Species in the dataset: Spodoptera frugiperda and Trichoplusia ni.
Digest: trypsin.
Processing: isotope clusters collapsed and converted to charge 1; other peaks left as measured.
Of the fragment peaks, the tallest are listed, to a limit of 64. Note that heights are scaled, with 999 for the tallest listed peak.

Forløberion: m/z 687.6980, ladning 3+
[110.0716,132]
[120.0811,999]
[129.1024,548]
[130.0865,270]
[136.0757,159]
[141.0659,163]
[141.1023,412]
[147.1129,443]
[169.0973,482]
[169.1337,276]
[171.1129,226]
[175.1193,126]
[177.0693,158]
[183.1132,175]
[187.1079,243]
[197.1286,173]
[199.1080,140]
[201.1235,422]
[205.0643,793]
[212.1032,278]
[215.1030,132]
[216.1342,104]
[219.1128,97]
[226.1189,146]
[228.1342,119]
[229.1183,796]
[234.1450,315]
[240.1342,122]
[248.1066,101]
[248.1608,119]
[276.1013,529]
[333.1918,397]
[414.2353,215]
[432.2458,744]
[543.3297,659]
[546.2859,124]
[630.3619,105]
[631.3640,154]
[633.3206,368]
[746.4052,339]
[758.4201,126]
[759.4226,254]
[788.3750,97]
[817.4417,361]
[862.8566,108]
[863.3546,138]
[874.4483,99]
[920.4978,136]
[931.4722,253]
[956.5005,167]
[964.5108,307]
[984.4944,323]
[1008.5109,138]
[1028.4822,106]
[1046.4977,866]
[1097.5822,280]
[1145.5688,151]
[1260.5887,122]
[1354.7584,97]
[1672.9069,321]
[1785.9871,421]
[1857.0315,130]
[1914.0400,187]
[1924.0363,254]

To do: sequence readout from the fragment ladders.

Neutral mass 2060.072 Da (precursor m/z 687.6980, 3+).

y-ion ladder, read starting at the C-terminus, from H2O plus a proton (19.018):
y1 147.1129: +128.0951 = K
y2 234.1450: +87.0321 = S
y4 432.2458: +198.1008 = maybe P + T; order not shown
y5 546.2859: +114.0401 = N
y6 633.3206: +87.0347 = S
y7 746.4052: +113.0846 = L/I
y8 817.4417: +71.0365 = A
y9 964.5108: +147.0691 = F
y(n) 1672.9069: +708.3961 = an unread stretch
y(n) 1785.9871: +113.0802 = L/I
y(n) 1857.0315: +71.0444 = A
y(n) 1914.0400: +57.0085 = G
The gap from the last y ion to the whole peptide (MH+) is 147.04, which corresponds to M(+15.99)

b series | from N-terminus | start H+ (1.007):
b2 205.0643: +204.0570 = maybe G + M(+15.99); order not shown
b3 276.1013: +71.0370 = A
b(n) 788.3750: +512.2737 = an unread stretch
b(n) 984.4944: +196.1194 = maybe P + V; order not shown
b(n) 1097.5822: +113.0878 = L/I

b 788.3750 plus y 1672.9069 differs from the neutral mass plus two protons by 399.20 = an unread stretch

These singly charged ions give only part of the sequence: M(+15.99)GAL(399.20 Da)(196.1194 Da)LFALSN(198.1008 Da)SK. Any L could be I.

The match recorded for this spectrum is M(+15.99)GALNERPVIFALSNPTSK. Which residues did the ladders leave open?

NER weighs 399.187, for the gap of 399.20.
PV weighs 196.121, for the gap of 196.1194.
PT weighs 198.100, for the gap of 198.1008.
Peptide mass: 2060.072 Da (calculated).

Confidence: confident
Peak annotations: {"imm. F": 120.0811, "y1-H2O": 129.1024, "y1-NH3": 130.0865, "b2-CH4SO": 141.0659, "y1": 147.1129, "internal PV-CO": 169.1337, "internal PT-CO": 171.1129, "a2": 177.0693, "internal LS-H2O": 183.1132, "internal PV": 197.1286, "internal PT": 199.1080, "internal LS": 201.1235, "b2": 205.0643, "b3-CH4SO": 212.1032, "y2-H2O": 216.1342, "internal FA": 219.1128, "internal LN": 228.1342, "y2": 234.1450, "a3": 248.1066, "b3": 276.1013, "y4-H2O": 414.2353, "y4": 432.2458, "y5": 546.2859, "y6": 633.3206, "y7": 746.4052, "b7": 788.3750, "y8": 817.4417, "y17-NH3++": 920.4978, "a9": 956.5005, "y9": 964.5108, "b9": 984.4944, "b10": 1097.5822, "y15": 1672.9069, "y16": 1785.9871, "y17": 1857.0315, "y18": 1914.0400}